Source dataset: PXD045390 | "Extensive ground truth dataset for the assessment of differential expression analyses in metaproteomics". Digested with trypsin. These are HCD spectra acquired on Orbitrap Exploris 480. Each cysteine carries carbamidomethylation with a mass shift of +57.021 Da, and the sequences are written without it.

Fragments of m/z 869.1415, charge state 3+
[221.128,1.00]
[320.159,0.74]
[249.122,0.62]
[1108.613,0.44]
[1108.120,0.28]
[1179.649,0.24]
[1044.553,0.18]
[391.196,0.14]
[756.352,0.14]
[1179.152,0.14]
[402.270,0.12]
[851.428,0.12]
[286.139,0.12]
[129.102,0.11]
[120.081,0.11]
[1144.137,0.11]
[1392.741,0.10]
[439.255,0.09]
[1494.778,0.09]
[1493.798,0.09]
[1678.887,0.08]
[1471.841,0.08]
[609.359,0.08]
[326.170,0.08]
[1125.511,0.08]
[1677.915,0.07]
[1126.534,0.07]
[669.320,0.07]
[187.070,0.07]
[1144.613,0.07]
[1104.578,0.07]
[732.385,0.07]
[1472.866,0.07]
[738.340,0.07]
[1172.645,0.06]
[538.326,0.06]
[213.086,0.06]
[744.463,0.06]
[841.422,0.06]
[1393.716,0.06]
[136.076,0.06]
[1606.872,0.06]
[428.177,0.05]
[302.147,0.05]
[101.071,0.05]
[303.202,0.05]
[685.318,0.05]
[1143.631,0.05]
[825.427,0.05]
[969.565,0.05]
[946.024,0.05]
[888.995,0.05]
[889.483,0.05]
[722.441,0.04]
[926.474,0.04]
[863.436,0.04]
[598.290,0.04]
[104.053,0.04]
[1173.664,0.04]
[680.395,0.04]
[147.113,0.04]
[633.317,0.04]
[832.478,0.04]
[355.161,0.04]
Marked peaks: {"imm. F": 120.081, "y(1)-H2O+": 129.102, "imm. Y": 136.076, "y(1)+": 147.113, "internal-PD": 213.086, "a(2)+": 221.128, "b(2)+": 249.122, "b(3)-H2O+": 302.147, "y(3)+": 303.202, "b(3)+": 320.159, "internal-PDL": 326.170, "internal-AAPD": 355.161, "b(4)+": 391.196, "y(4)+": 402.270, "internal-PDLL": 439.255, "internal-PDLLV": 538.326, "internal-PDLLVA": 609.359, "y(8)+": 832.478, "y(17)++": 888.995, "y(10)+": 1044.553, "y(21)++": 1108.120, "y(21)++ isotope": 1108.613, "y(22)++": 1143.631, "y(22)++ isotope": 1144.137, "y(11)+": 1172.645, "y(23)++": 1179.152, "y(23)++ isotope": 1179.649, "y(13)+": 1392.741, "y(14)+": 1493.798, "y(15)+": 1606.872, "y(16)+": 1677.915}
Call: TFAAPDLLVALTGYKPDTTLDVGVK
Certainty: firm
Modified residues: none
Mass error: -0.9 ppm
Explained intensity: 72%
Measured neutral mass: 2604.403 Da